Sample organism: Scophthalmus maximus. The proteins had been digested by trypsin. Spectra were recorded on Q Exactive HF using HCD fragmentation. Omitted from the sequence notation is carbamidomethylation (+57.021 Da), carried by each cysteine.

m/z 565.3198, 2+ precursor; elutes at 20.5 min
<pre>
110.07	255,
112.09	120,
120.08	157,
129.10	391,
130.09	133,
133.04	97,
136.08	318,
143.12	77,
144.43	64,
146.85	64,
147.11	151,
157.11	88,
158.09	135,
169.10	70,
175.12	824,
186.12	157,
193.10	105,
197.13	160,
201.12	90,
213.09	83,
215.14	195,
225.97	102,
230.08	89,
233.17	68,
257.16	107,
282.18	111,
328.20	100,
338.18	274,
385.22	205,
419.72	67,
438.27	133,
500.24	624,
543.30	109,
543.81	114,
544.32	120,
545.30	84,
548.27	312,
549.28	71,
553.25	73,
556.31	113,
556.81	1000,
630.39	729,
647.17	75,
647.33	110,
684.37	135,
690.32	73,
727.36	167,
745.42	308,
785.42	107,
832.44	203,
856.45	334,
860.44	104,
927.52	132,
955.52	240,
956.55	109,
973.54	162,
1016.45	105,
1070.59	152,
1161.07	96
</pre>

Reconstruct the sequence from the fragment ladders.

From precursor m/z 565.3198 and charge 2+, the neutral mass comes to 1128.625 Da.

Reading from the C-terminal end, the y series starts at water plus a proton (19.018):
y1 175.12: +156.10 = R
y 630.39: +455.27 = residues not identified by this step
y 745.42: +115.03 = D
y 860.44: +115.02 = D
y 973.54: +113.10 = L/I
From the final y ion to the whole peptide (MH+): 156.09 = R

b series, N-terminal end first, starting from the mass of a proton (1.007):
b 385.22: +384.21 = residues not identified by this step
b 500.24: +115.02 = D
b 684.37: +184.13 = a gap that fits A + L/I (order open)
b 785.42: +101.05 = T
b 856.45: +71.03 = A
b 955.52: +99.07 = V
Step from the final b ion to the whole peptide (MH+ - H2O): 156.10 = R

Result: RLDD[gap 184.13]TAVR, incomplete where a mass is shown. Read L as L or I.

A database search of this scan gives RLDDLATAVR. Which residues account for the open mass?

LA weighs 184.121, for the gap of 184.13.
Peptide mass: 1128.625 Da (calculated).

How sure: 99%
Ion assignments: 556.81 = p-17^2+, 175.12 = y1, 630.39 = y6, 500.24 = b4, 856.45 = b8, 745.42 = y7, 955.52 = b9, 385.22 = b3, 973.54 = y9, 684.37 = b6, 158.09 = y1-17, 927.52 = a9, 112.09 = R-17 immonium, 556.31 = p-18^2+, 785.42 = b7, 257.16 = y2-17, 860.44 = y8, 328.20 = y3-17, 157.11 = y1-18, 419.72 = b8-18^2+